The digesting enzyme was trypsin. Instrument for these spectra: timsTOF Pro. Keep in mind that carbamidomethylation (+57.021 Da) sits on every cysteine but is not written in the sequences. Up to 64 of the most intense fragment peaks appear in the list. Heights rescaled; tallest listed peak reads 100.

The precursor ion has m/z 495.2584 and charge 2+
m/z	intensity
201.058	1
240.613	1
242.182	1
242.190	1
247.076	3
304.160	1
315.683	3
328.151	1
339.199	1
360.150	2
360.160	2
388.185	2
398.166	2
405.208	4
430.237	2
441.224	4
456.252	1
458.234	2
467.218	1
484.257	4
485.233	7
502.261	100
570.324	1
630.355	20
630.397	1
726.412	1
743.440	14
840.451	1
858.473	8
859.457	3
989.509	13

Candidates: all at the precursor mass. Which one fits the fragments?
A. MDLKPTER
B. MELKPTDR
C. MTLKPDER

A, that is, MDLKPTER. Matched fragment ions of the b and y series: 9 for A, 2 for B and 2 for C.

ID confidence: confident, 99%
Ion assignments: 304.160: y2, 405.208: y3, 502.261: y4, 630.355: y5, 315.683: y5 2+, 743.440: y6, 858.473: y7, 247.076: b2, 360.160: b3, 388.185: y3-NH3, 484.257: y4-H2O, 485.233: y4-NH3, 726.412: y6-NH3, 840.451: y7-H2O, 989.509: precursor, 328.151: internal-PTE